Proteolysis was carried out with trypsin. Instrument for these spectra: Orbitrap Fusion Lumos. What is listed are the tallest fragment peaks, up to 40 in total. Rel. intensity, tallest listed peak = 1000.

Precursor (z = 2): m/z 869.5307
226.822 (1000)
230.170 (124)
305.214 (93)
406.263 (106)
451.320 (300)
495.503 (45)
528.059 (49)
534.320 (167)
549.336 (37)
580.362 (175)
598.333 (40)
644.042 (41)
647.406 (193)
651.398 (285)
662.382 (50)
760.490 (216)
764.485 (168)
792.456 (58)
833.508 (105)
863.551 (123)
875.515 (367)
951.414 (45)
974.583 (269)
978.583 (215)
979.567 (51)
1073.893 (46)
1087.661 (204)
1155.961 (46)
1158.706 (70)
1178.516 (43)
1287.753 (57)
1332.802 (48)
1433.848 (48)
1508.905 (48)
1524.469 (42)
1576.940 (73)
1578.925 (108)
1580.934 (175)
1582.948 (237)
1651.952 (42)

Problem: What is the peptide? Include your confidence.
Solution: (tmtpro)-TQLIDVIAEK(tmtpro)
Reliability: very high

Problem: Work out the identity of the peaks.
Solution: [(305.214, "whole tag"), (406.263, "b1+"), (451.320, "y1+"), (534.320, "b2+"), (580.362, "y2+"), (647.406, "b3+"), (651.398, "y3+"), (760.490, "b4+"), (764.485, "y4+"), (863.551, "y5+"), (875.515, "b5+"), (974.583, "b6+"), (978.583, "y6+"), (1087.661, "b7+"), (1158.706, "b8+"), (1287.753, "b9+"), (1332.802, "y9+")]